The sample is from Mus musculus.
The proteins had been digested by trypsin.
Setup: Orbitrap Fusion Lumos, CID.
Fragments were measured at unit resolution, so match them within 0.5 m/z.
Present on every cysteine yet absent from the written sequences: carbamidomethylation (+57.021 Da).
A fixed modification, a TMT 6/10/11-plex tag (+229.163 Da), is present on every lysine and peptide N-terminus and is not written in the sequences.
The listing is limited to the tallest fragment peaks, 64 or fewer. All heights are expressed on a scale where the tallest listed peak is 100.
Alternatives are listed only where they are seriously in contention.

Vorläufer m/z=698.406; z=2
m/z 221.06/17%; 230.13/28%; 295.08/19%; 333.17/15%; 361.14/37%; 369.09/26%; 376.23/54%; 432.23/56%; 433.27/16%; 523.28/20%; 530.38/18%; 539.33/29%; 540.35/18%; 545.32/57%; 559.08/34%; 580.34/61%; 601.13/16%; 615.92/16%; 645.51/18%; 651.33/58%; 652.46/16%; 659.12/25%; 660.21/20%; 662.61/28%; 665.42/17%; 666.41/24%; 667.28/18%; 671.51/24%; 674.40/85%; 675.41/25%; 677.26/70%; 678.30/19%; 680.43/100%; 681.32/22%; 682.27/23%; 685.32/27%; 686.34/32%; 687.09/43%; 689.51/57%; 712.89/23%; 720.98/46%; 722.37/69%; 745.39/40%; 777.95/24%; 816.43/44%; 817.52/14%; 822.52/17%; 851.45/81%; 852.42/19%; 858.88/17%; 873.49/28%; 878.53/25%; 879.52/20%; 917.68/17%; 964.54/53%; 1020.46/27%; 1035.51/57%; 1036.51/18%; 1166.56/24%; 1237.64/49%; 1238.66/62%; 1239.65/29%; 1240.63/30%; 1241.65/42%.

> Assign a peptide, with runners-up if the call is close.
MAIEAAGFK, 99%

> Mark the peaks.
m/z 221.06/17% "?"; 230.13/28% "?"; 295.08/19% "?"; 333.17/15% "a1+"; 361.14/37% "b1+"; 369.09/26% "?"; 376.23/54% "y1+"; 432.23/56% "b2+"; 433.27/16% "b2+ isotope"; 523.28/20% "y2+"; 530.38/18% "?"; 539.33/29% "?"; 540.35/18% "?"; 545.32/57% "b3+"; 559.08/34% "?"; 580.34/61% "y3+"; 601.13/16% "?"; 615.92/16% "?"; 645.51/18% "?"; 651.33/58% "y4+"; 652.46/16% "y4+ isotope"; 659.12/25% "?"; 660.21/20% "?"; 662.61/28% "?"; 665.42/17% "?"; 666.41/24% "?"; 667.28/18% "?"; 671.51/24% "?"; 674.40/85% "b4+"; 675.41/25% "b4+ isotope"; 677.26/70% "?"; 678.30/19% "?"; 680.43/100% "?"; 681.32/22% "?"; 682.27/23% "?"; 685.32/27% "?"; 686.34/32% "?"; 687.09/43% "?"; 689.51/57% "precursor-H2O++"; 712.89/23% "?"; 720.98/46% "?"; 722.37/69% "y5+"; 745.39/40% "b5+"; 777.95/24% "?"; 816.43/44% "b6+"; 817.52/14% "b6+ isotope"; 822.52/17% "?"; 851.45/81% "y6+"; 852.42/19% "y6+ isotope"; 858.88/17% "?"; 873.49/28% "b7+"; 878.53/25% "?"; 879.52/20% "?"; 917.68/17% "?"; 964.54/53% "y7+"; 1020.46/27% "b8+"; 1035.51/57% "y8+"; 1036.51/18% "y8+ isotope"; 1166.56/24% "?"; 1237.64/49% "?"; 1238.66/62% "?"; 1239.65/29% "?"; 1240.63/30% "?"; 1241.65/42% "?".

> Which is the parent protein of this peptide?
Calpain-1 catalytic subunit (Capn1, O35350), residues 641 to 649.

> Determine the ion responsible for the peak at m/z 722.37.
For m/z 722.37, the assignment is y5+: the last 5 residues (AAGFK), charge 1+.

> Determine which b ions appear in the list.
b1, b2, b3, b4, b5, b6, b7 and b8.

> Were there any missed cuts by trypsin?
Zero.